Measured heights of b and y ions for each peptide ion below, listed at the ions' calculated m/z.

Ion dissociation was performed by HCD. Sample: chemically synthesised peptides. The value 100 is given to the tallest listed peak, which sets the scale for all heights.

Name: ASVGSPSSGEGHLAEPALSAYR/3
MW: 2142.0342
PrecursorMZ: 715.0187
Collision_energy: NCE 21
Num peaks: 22
159.076 9 b(2)
258.145 5 b(3)
315.166 9 b(4)
389.216 8 y(7)++
402.198 17 b(5)
496.251 2 y(4)
583.775 1 b(13)++
619.294 3 b(14)++
642.838 3 y(12)++
683.815 6 b(15)++
707.360 1 y(13)++
735.870 3 y(14)++
777.425 11 y(7)
779.386 4 y(15)++
822.902 4 y(16)++
871.429 100 y(17)++
906.468 4 y(8)
914.945 21 y(18)++
943.456 73 y(19)++
977.505 3 y(9)
992.990 11 y(20)++
1090.589 1 y(10)

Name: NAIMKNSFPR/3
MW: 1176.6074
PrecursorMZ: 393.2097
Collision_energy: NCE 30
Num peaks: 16
136.589 2 y(2)++
175.119 45 y(1)
186.087 20 b(2)
272.172 94 y(2)
299.171 6 b(3)
374.709 32 y(6)++
380.195 2 b(7)++
419.240 15 y(3)
440.229 43 y(7)++
496.771 11 y(8)++
506.272 38 y(4)
532.289 11 y(9)++
620.315 100 y(5)
748.410 39 y(6)
759.382 4 b(7)
879.451 21 y(7)

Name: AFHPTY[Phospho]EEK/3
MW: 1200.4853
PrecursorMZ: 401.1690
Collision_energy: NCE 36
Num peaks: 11
147.113 22 y(1)
219.113 1 b(2)
276.155 15 y(2)
356.172 14 b(3)
405.198 9 y(3)
423.668 8 y(6)++
492.197 4 y(7)++
554.272 1 b(5)
648.228 35 y(4)
749.275 34 y(5)
846.328 100 y(6)

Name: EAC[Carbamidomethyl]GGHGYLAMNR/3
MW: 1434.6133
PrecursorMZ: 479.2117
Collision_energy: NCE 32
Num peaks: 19
175.119 14 y(1)
201.087 4 b(2)
210.605 1 y(3)++
246.123 2 y(4)++
289.162 17 y(2)
302.665 1 y(5)++
420.202 47 y(3)
481.237 37 y(8)++
491.239 100 y(4)
509.748 8 y(9)++
538.259 50 y(10)++
604.324 42 y(5)
618.274 46 y(11)++
653.793 9 y(12)++
767.387 22 y(6)
824.408 70 y(7)
961.467 3 y(8)
1018.489 2 y(9)
1075.510 2 y(10)

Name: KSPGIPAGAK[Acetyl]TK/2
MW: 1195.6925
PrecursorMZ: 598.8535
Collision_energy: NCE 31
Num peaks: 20
147.113 2 y(1)
216.134 9 b(2)
248.160 3 y(2)
357.711 7 y(7)++
414.253 1 y(8)++
418.266 3 y(3)
483.293 8 b(5)
489.303 1 y(4)
491.290 31 y(10)++
525.801 1 b(11)++
534.806 4 y(11)++
546.325 4 y(5)
617.362 3 y(6)
714.414 100 y(7)
827.499 3 y(8)
884.520 6 y(9)
949.547 1 b(10)
981.573 30 y(10)
1050.594 3 b(11)
1068.605 10 y(11)

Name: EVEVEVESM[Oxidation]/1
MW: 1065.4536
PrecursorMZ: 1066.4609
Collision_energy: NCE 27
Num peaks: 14
166.053 11 y(1)
229.118 37 b(2)
253.085 42 y(2)
358.161 77 b(3)
382.128 14 y(3)
457.229 59 b(4)
481.196 30 y(4)
586.272 100 b(5)
610.239 12 y(5)
685.340 39 b(6)
709.307 7 y(6)
814.383 16 b(7)
838.350 3 y(7)
901.415 5 b(8)

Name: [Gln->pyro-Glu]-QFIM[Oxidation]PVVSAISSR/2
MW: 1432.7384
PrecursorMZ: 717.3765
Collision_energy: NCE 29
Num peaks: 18
175.119 2 y(1)
262.151 1 y(2)
349.183 6 y(3)
372.192 50 b(3)
458.267 11 y(9)++
462.267 4 y(4)
519.227 28 b(4)
531.784 16 y(10)++
533.304 5 y(5)
588.326 1 y(11)++
616.280 1 b(5)
620.336 28 y(6)
715.348 5 b(6)
719.405 20 y(7)
814.417 2 b(7)
818.473 4 y(8)
915.526 100 y(9)
1062.561 4 y(10)

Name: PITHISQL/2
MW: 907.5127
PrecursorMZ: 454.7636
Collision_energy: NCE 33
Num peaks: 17
132.102 30 y(1)
211.144 13 b(2)
225.129 8 b(4)++
260.160 8 y(2)
281.671 13 b(5)++
312.192 9 b(3)
325.187 32 b(6)++
347.193 4 y(3)
389.216 10 b(7)++
449.251 100 b(4)
460.277 2 y(4)
562.335 29 b(5)
597.336 5 y(5)
649.367 22 b(6)
698.383 13 y(6)
777.425 10 b(7)
811.467 6 y(7)

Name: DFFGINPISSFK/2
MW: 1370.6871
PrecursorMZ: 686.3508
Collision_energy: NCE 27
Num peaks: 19
147.113 14 y(1)
263.103 58 b(2)
294.181 4 y(2)
381.213 8 y(3)
396.716 2 y(7)++
410.171 13 b(3)
453.258 2 y(8)++
467.193 38 b(4)
468.245 16 y(4)
555.303 36 y(10)++
580.277 8 b(5)
581.329 2 y(5)
678.382 64 y(6)
694.320 3 b(6)
792.425 88 y(7)
905.509 23 y(8)
962.531 100 y(9)
1109.599 47 y(10)
1225.589 2 b(11)

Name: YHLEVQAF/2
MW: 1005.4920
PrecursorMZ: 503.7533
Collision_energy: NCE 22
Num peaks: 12
166.086 100 y(1)
237.123 70 y(2)
301.130 5 b(2)
365.182 6 y(3)
385.695 38 b(6)++
414.214 4 b(3)
421.214 53 b(7)++
464.250 2 y(4)
543.256 10 b(4)
642.325 28 b(5)
770.383 88 b(6)
841.420 95 b(7)

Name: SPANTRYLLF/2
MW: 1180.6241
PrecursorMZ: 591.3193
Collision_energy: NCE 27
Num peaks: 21
166.086 62 y(1)
185.092 24 b(2)
256.129 14 b(3)
279.170 46 y(2)
314.164 3 b(6)++
370.172 7 b(4)
392.254 1 y(3)
395.696 20 b(7)++
452.238 58 b(8)++
471.220 2 b(5)
508.780 57 b(9)++
547.803 43 y(9)++
627.321 10 b(6)
711.419 7 y(5)
790.384 21 b(7)
812.466 17 y(6)
903.468 100 b(8)
926.509 38 y(7)
997.547 49 y(8)
1016.552 45 b(9)
1094.599 3 y(9)

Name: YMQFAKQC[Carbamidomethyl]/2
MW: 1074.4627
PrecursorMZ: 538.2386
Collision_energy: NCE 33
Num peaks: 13
179.048 43 y(1)
295.111 37 b(2)
307.107 56 y(2)
391.187 8 y(6)++
423.170 32 b(3)
435.202 88 y(3)
456.707 2 y(7)++
506.239 80 y(4)
570.238 3 b(4)
653.308 100 y(5)
781.366 47 y(6)
897.429 5 b(7)
912.407 17 y(7)

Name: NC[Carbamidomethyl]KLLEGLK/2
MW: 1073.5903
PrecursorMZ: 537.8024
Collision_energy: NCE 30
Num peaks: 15
147.113 45 y(1)
260.197 8 y(2)
275.081 1 b(2)
317.218 50 y(3)
400.766 2 y(7)++
403.176 21 b(3)
446.261 36 y(4)
480.781 64 y(8)++
516.260 19 b(4)
559.345 47 y(5)
629.344 9 b(5)
672.429 100 y(6)
815.408 10 b(7)
928.492 12 b(8)
960.555 9 y(8)

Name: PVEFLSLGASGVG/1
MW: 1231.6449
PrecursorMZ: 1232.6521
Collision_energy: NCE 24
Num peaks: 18
197.128 1 b(2)
326.171 10 b(3)
390.198 2 y(5)
447.220 2 y(6)
473.239 18 b(4)
560.304 11 y(7)
586.324 36 b(5)
647.336 23 y(8)
673.356 35 b(6)
760.420 9 y(9)
786.440 32 b(7)
843.461 23 b(8)
907.488 8 y(10)
914.498 51 b(9)
1001.530 45 b(10)
1036.531 3 y(11)
1058.552 29 b(11)
1157.620 100 b(12)